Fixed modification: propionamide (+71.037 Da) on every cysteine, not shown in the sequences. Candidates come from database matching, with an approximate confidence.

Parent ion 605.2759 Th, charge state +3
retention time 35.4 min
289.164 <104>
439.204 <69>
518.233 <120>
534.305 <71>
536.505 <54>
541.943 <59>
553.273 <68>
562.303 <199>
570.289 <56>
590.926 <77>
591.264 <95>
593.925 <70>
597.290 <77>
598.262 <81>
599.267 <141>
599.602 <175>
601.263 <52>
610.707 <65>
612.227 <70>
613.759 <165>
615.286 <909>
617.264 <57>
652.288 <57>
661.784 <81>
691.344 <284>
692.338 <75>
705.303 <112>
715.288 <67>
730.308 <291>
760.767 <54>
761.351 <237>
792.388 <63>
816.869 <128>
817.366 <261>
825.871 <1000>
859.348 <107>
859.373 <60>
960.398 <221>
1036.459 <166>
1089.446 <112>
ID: not identified
Precursor neutral mass: 1812.806 Da

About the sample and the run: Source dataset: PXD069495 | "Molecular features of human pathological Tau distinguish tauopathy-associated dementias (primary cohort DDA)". The sample was sourced from Homo sapiens. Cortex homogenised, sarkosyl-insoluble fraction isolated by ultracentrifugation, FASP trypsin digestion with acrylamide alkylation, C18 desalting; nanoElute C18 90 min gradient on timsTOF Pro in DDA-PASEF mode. Conditions of this sample: material: cerebral cortex; clinical group: chronic traumatic encephalopathy; extract: sarkosyl-insoluble fraction. Enzyme: trypsin. Tandem mass spectra were obtained on timsTOF Pro.